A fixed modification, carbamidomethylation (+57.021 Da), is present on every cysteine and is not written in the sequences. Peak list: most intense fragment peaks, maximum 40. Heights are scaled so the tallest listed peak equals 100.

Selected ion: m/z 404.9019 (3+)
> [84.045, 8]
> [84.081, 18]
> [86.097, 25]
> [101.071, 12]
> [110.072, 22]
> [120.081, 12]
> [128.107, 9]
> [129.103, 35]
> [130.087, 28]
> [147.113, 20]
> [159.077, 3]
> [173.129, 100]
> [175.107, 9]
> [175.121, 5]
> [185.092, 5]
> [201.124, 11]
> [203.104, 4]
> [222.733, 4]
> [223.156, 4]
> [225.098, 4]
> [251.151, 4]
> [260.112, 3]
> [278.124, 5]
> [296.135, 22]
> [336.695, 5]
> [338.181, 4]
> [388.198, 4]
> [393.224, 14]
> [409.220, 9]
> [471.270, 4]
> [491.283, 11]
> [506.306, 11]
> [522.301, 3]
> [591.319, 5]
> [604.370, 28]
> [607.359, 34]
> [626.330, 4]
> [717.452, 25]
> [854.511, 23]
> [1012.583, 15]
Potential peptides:
- TVASHIISASVK 99%
Chemical formula: C53H93N15O17; Precursor mass error: -2.9 ppm; Backbone bonds with an ion: 7 of 11; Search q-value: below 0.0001
Peak annotations:
* 173.129 = a2
* 129.103 = y1-H2O
* 130.087 = y1-NH3
* 604.370 = y6
* 86.097 = L/I immonium
* 717.452 = y7
* 854.511 = y8
* 110.072 = H immonium
* 296.135 = internal-ASH
* 147.113 = y1
* 84.081 = K-NH3 immonium
* 1012.583 = y10
* 491.283 = y5
* 201.124 = b2
* 409.220 = internal-ASHI
* 278.124 = internal-ASH-H2O
* 251.151 = internal-HI
* 223.156 = internal-HI-CO
* 471.270 = y9 2+
* 225.098 = internal-SH
* 338.181 = internal-SHI
* 159.077 = internal-AS

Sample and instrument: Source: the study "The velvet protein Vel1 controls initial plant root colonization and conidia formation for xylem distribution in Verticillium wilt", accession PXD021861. Organism(s): Verticillium dahliae JR2. Conditions of this sample: strain: JR2; material: mycelium; medium: potato dextrose medium; time: 72 h growth; extract: GFP-Trap affinity pull-down. The proteins underwent trypsin digestion. Spectra were acquired on Q Exactive HF. Processing: isotope clusters collapsed and converted to charge 1; other peaks left as measured.